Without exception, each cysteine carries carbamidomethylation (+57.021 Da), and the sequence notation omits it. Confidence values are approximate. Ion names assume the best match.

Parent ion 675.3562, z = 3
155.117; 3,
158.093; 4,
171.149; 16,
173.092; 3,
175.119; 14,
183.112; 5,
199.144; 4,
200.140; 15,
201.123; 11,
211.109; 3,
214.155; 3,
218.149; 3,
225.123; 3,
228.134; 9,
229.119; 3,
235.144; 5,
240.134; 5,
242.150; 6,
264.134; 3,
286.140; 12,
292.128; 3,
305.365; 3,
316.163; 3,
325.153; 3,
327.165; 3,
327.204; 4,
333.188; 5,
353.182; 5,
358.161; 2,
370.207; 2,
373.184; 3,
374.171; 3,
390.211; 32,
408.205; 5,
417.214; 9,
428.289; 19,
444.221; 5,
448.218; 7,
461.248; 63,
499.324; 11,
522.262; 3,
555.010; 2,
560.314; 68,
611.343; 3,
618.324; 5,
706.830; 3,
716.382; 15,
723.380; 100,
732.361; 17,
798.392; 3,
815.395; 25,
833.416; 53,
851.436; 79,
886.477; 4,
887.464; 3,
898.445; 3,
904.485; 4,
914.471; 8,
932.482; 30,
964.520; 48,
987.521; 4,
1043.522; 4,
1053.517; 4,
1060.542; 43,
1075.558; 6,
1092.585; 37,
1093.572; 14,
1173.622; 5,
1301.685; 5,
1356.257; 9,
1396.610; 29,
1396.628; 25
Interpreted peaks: 158.093 -> y1-NH3, 175.119 -> y1, 183.112 -> internal-TV-H2O, 200.140 -> internal-VQ-CO, 201.123 -> internal-TV, 214.155 -> internal-QL-CO, 228.134 -> internal-VQ, 229.119 -> internal-DI, 242.150 -> internal-QL, 264.134 -> internal-QY-CO, 286.140 -> internal-GDI, 292.128 -> internal-QY, 316.163 -> b3-NH3, 333.188 -> b3, 370.207 -> internal-QLQ, 373.184 -> y4-NH3, 390.211 -> y4, 408.205 -> b8-H2O^2, 417.214 -> b8^2, 444.221 -> y5-NH3, 448.218 -> b4, 461.248 -> y5, 522.262 -> b10-NH3^2, 560.314 -> y6, 618.324 -> b6, 723.380 -> y7, 732.361 -> b7, 815.395 -> b8-H2O, 833.416 -> b8, 851.436 -> y8, 904.485 -> a9, 914.471 -> b9-H2O, 932.482 -> b9, 964.520 -> y9, 1043.522 -> b10-NH3, 1060.542 -> b10, 1075.558 -> y10-NH3, 1092.585 -> y10, 1173.622 -> b11, 1301.685 -> b12
Peptide: KFGDIGNTVQLQYVAGSAR (99%)
Modified residues: none
Molecular formula: C89H142N26O28
Bond coverage: 13 of 18
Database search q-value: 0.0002
Protein: Orotidine 5'-phosphate decarboxylase (BJF96_g406, A0A2J8CIQ9)
Residues: 101-119
Residues whose order the peaks leave open: K1-G3, I5-G6, G16-A18

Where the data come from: The biological material was derived from Verticillium dahliae JR2. The sample: strain: JR2; material: mycelium; medium: potato dextrose medium; time: 72 h growth; extract: GFP-Trap affinity pull-down. The digest was prepared with trypsin. Which instrument? Q Exactive HF. The peak lists were processed by MaxQuant, which moves fragments of known charge to their 1+ m/z.